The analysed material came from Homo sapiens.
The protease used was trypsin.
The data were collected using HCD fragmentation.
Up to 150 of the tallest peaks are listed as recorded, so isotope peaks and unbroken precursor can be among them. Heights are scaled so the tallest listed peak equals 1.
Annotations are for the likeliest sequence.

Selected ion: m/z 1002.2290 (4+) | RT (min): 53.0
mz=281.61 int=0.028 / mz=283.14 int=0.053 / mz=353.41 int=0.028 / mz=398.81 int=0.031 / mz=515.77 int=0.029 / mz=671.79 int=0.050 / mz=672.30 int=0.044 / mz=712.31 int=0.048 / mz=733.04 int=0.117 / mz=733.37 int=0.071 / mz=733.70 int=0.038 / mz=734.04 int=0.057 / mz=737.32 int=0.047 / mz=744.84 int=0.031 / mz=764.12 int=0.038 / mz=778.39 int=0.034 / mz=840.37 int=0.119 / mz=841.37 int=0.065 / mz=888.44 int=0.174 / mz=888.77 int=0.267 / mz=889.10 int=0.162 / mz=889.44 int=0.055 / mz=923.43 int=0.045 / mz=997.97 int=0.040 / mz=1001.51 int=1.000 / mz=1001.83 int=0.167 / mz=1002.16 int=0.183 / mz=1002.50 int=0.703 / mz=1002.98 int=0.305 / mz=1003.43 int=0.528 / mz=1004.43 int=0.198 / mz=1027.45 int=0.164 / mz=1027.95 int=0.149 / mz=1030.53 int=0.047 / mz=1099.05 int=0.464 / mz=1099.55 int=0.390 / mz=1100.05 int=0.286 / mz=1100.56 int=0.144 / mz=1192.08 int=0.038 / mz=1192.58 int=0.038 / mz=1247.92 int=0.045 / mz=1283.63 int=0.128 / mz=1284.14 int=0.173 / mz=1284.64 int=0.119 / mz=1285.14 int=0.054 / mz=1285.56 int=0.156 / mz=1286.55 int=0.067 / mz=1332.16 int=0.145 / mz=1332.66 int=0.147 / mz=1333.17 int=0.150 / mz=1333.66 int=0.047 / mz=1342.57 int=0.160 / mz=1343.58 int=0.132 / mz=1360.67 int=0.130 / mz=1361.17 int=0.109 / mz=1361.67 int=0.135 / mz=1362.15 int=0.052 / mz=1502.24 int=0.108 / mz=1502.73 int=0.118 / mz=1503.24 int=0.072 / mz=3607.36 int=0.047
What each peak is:
283.14: int PGQ
515.77: y8++
671.79: b12++
672.30: b12++ 13C
712.31: b6+
733.04: y19+++
733.37: y19+++ 13C
733.70: y19+++ 13C2
734.04: y19+++ 13C3
737.32: int PYGQQY
840.37: b7+
841.37: b7+ 13C
888.44: y24+++
888.77: y24+++ 13C
889.10: y24+++ 13C2
889.44: y24+++ 13C3
1030.53: y8+
1099.05: y19++
1099.55: y19++ 13C
1100.05: y19++ 13C2
1100.56: y19++ 13C3
1283.63: y23++
1284.14: y23++ 13C
1284.64: y23++ 13C2
1285.14: y23++ 13C3
1285.56: b11+
1332.16: y24++
1332.66: y24++ 13C
1333.17: y24++ 13C2
1333.66: y24++ 13C3
1342.57: b12+
1343.58: b12+ 13C
1360.67: y25++
1361.17: y25++ 13C
1361.67: y25++ 13C2
Potential peptides:
  HEPYGQQYPGQGPPSGQPPYGGHQPGLYPQQPNYKR via the M+1 peak, probability 0.60
  something else, probability 0.40
Neutral mass: 4004.887 Da (M+1 peak)